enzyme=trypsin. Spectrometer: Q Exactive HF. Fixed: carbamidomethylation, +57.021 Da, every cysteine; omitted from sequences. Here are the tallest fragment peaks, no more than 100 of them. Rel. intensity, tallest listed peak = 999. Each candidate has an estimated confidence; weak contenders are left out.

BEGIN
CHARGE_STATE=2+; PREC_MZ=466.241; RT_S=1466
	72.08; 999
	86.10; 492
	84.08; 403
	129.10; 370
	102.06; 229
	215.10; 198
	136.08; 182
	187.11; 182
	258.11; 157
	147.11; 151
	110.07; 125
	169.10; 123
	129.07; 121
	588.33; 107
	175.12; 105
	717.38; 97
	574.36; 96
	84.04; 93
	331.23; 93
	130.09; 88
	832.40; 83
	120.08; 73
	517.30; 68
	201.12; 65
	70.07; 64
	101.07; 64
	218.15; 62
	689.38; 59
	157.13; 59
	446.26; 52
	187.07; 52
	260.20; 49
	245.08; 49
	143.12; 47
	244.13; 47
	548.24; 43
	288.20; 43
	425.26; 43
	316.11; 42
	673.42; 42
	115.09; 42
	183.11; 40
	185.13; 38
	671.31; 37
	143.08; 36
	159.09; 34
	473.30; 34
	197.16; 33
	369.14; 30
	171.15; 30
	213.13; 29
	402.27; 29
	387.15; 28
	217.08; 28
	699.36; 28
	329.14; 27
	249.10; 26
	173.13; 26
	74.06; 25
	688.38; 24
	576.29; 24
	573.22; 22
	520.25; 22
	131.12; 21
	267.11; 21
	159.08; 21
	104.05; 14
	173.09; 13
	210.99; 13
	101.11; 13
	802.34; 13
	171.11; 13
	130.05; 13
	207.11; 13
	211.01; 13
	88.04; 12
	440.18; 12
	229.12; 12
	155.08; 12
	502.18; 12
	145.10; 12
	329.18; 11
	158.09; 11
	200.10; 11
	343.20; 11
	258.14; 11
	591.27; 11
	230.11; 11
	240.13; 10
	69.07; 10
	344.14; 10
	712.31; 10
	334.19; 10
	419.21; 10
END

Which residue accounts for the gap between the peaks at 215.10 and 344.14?
Subtraction gives 129.04, which matches the residue mass of glutamate (E) (129.04).

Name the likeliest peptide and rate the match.
VDEAADALK [firm, 99%]

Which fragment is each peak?
72.08 imm(V) | 84.04 imm(E-H2O) | 84.08 imm(K-NH3) | 86.10 imm(L/I) | 88.04 imm(D) | 101.11 imm(K) | 102.06 imm(E) | 115.09 internal-AA-CO | 129.10 y1-H2O | 130.09 y1-NH3 | 143.08 internal-AA | 147.11 y1 | 157.13 internal-AL-CO | 159.08 internal-AD-CO | 185.13 internal-AL | 187.07 internal-AD | 187.11 a2 | 215.10 b2 | 217.08 internal-DE-CO | 245.08 internal-DE | 258.11 internal-AAD | 260.20 y2 | 316.11 internal-DEA | 329.14 internal-AADA | 331.23 y3 | 344.14 b3 | 387.15 internal-DEAA | 446.26 y4 | 517.30 y5 | 588.33 y6 | 699.36 y7-H2O | 717.38 y7 | 832.40 y8